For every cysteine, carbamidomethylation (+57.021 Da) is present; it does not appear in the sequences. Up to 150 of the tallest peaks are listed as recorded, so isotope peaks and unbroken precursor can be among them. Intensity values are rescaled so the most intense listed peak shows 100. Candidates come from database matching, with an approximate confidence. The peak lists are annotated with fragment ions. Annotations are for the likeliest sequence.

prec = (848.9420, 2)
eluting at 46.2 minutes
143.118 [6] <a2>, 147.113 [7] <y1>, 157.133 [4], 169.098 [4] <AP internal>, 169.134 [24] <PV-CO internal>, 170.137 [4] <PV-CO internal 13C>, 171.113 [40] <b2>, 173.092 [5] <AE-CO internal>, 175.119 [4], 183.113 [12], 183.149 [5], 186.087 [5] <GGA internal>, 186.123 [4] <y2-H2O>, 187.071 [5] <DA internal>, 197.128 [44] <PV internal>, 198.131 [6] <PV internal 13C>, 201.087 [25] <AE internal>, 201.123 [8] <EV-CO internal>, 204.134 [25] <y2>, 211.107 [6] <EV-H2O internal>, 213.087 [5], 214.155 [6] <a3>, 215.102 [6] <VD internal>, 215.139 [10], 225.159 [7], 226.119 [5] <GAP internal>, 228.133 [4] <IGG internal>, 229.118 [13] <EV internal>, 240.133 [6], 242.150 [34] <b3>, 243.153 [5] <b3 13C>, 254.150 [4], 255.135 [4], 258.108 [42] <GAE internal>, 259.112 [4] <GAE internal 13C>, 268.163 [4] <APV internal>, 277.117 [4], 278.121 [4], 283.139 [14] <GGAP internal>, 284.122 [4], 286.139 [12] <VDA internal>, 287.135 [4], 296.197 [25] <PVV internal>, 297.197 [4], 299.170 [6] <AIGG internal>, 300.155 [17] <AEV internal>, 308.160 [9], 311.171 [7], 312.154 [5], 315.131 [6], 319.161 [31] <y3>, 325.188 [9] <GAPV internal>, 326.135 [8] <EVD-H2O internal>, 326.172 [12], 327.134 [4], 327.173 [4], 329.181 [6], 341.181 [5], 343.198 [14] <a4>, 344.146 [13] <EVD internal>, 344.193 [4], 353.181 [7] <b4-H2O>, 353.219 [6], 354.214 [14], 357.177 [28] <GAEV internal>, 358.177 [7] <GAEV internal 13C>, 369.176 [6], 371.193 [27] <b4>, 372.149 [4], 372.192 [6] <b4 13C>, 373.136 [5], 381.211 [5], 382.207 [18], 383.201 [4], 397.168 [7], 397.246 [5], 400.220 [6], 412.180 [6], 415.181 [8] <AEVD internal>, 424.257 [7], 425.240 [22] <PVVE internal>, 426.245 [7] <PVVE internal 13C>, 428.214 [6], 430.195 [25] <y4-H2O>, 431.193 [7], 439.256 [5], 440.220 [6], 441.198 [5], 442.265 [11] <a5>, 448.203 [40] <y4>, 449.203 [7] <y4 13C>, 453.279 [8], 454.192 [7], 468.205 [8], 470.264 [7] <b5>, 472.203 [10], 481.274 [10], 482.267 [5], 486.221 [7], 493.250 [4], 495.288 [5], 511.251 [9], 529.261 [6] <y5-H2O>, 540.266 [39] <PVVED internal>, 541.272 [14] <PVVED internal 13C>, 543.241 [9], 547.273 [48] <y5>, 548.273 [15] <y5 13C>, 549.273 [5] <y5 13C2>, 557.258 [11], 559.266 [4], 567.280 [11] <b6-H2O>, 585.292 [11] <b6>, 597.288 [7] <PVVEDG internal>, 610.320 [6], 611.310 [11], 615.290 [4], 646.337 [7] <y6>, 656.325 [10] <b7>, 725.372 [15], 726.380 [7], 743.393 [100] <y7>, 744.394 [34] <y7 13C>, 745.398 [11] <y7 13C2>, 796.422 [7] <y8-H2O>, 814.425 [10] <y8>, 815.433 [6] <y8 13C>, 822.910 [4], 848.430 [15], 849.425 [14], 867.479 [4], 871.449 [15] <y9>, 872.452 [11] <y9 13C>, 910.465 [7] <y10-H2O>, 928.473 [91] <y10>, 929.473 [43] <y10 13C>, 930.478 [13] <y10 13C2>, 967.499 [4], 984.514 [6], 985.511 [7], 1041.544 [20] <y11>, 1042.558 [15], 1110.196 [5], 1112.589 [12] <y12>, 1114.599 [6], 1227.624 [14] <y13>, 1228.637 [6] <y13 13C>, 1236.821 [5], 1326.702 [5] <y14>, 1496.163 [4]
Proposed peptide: LGAEVDAIGGAPVVEDGK
Assignment confidence: firm, 99%
Alternatives: none in contention
PTMs: none
Molecular formula: C73H121N19O27
Backbone bonds with an ion: 16 of 17
From protein: Meiotically up-regulated gene 70 protein (MMYC01_205395, A0A175W073)
Species: Madurella mycetomatis
Residues whose order the peaks leave open: L1-G2

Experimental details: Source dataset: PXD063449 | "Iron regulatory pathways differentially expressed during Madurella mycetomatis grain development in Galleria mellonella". Sample from Madurella mycetomatis. Experimental condition: strain: MM55; material: mycelia; treatment: iron limitation; time: 7 days; medium: iron-deplete yeast nitrogen base with glucose and glutamine, pH 6.5; extract: SDS lysate, FASP tryptic digest. Proteolysis: trypsin. The peptide ions were fragmented by HCD; the mass spectrometer was Q Exactive.